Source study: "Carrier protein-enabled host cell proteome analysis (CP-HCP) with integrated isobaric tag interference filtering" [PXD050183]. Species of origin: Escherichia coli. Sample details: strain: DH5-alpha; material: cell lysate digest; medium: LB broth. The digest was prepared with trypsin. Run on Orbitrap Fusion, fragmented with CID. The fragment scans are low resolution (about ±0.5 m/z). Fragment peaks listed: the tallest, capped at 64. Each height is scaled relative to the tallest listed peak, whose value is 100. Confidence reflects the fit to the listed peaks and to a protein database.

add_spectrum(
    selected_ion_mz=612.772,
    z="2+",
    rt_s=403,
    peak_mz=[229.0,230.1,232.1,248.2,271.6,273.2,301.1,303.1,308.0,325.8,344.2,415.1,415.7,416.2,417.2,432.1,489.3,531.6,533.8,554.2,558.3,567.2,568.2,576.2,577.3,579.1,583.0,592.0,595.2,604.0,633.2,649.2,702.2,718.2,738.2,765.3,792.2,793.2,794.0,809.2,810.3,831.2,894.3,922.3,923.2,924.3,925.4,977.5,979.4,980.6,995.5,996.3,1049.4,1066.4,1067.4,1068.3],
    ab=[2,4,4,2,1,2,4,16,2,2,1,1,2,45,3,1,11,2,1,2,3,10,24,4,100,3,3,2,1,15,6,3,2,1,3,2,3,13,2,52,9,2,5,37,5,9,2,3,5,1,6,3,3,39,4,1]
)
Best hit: [TMT6plex]-ADC[Carbamidomethyl]GC[Carbamidomethyl]EGRA
Match confidence: near certain
Chemical formula: C43[13C]4H78N15[15N]O18S2 | Calculated monoisotopic mass: 1223.5226 Da | Species: Escherichia coli | Measured neutral mass: 1223.529 Da | Specificity: one end was not made by the enzyme | Stretches of unproven order: none
Ions assigned: 301.1 is b1, 303.1 is y3, 416.2 is b2, 417.2 is b2 M+1, 558.3 is b3-H2O, 568.2 is b8 2+, 576.2 is b3, 604.0 is precursor-H2O 2+, 633.2 is b4, 649.2 is y6, 792.2 is y7-NH3, 793.2 is b5, 809.2 is y7, 810.3 is y7 M+1, 894.3 is a6, 922.3 is b6, 923.2 is b6 M+1, 924.3 is y8, 925.4 is y8 M+1, 979.4 is b7, 980.6 is b7 M+1